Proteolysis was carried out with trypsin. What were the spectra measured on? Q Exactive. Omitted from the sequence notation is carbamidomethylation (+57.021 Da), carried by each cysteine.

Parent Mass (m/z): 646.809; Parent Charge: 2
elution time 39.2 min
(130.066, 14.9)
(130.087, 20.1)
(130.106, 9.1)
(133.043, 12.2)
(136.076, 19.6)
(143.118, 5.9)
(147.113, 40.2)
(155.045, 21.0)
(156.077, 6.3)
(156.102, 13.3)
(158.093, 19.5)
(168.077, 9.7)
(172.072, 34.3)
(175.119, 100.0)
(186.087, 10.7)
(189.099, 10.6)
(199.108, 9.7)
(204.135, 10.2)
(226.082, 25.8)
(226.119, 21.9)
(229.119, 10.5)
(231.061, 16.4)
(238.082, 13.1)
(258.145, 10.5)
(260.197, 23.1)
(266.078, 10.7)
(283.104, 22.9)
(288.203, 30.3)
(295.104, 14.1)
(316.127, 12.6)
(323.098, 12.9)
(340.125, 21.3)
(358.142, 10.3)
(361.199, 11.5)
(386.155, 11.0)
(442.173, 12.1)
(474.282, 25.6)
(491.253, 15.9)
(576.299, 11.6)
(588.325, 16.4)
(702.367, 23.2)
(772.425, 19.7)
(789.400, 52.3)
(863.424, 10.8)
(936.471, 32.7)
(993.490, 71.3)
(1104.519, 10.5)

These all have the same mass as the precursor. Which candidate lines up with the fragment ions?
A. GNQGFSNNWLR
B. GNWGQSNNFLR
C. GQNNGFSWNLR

Answer: A

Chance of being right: 99%
Labelled peaks: 175.119: y1; 288.203: y2; 474.282: y3; 588.325: y4; 702.367: y5; 789.400: y6; 936.471: y7; 993.490: y8; 172.072: b2; 158.093: y1-NH3; 1104.519: y9-NH3; 155.045: b2-NH3; 283.104: b3-NH3; 340.125: b4-NH3; 186.087: int. QG; 316.127: int. SNN